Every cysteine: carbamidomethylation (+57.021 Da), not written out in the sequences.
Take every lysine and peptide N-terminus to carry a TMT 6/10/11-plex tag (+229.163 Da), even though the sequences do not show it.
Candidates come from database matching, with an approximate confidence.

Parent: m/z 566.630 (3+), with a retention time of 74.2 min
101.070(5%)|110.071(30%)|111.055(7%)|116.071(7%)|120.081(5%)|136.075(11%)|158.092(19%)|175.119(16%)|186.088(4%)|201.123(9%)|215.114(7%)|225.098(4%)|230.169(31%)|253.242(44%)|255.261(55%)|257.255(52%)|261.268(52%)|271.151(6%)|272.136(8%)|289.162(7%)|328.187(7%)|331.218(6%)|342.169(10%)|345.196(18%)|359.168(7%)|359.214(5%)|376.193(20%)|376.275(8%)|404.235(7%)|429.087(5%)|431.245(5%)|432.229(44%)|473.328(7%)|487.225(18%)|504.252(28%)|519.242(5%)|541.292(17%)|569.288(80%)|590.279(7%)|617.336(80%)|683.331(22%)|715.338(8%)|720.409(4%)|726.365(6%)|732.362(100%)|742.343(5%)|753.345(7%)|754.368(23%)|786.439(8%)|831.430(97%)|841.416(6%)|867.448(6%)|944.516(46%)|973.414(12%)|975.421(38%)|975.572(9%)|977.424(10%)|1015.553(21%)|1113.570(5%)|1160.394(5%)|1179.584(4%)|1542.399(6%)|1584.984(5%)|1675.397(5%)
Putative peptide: DSHNALVDIQSGGR
Posterior probability: 0.99
PTMs: only the fixed ones
Calculated monoisotopic mass: 1696.8696 Da
Taxon: Mytilus galloprovincialis
Order not shown by the fragments: none
Peaks accounted for:
101.070(5%) [immonium Q]|110.071(30%) [immonium H]|111.055(7%) [?]|116.071(7%) [?]|120.081(5%) [?]|136.075(11%) [?]|158.092(19%) [y1-NH3]|175.119(16%) [y1]|186.088(4%) [internal-NA]|201.123(9%) [?]|215.114(7%) [y2-NH3]|225.098(4%) [internal-SH]|230.169(31%) [cleaved tag]|253.242(44%) [?]|255.261(55%) [?]|257.255(52%) [?]|261.268(52%) [?]|271.151(6%) [y3-H2O]|272.136(8%) [y3-NH3]|289.162(7%) [y3]|328.187(7%) [internal-LVD]|331.218(6%) [?]|342.169(10%) [b4^2+]|345.196(18%) [b1]|359.168(7%) [y4-NH3]|359.214(5%) [?]|376.193(20%) [y4]|376.275(8%) [?]|404.235(7%) [a2]|429.087(5%) [?]|431.245(5%) [?]|432.229(44%) [b2]|473.328(7%) [?]|487.225(18%) [y5-NH3]|504.252(28%) [y5]|519.242(5%) [?]|541.292(17%) [a3]|569.288(80%) [b3]|590.279(7%) [?]|617.336(80%) [y6]|683.331(22%) [b4]|715.338(8%) [y7-NH3]|720.409(4%) [?]|726.365(6%) [?]|732.362(100%) [y7]|742.343(5%) [?]|753.345(7%) [?]|754.368(23%) [b5]|786.439(8%) [?]|831.430(97%) [y8]|841.416(6%) [?]|867.448(6%) [b6]|944.516(46%) [y9]|973.414(12%) [?]|975.421(38%) [?]|975.572(9%) [?]|977.424(10%) [?]|1015.553(21%) [y10]|1113.570(5%) [?]|1160.394(5%) [?]|1179.584(4%) [?]|1542.399(6%) [?]|1584.984(5%) [?]|1675.397(5%) [?]

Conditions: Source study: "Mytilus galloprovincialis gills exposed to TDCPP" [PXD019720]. Source species: Mytilus galloprovincialis. Conditions of this sample: run type: fraction series; material: gills; mixed conditions: control, solvent control (acetone) and TDCPP 10 µg/L at 7 and 28 days; extract: high pH reversed-phase peptide fraction; fraction: fraction 3. The digest was prepared with trypsin. Tandem mass spectra were obtained on LTQ Orbitrap Elite.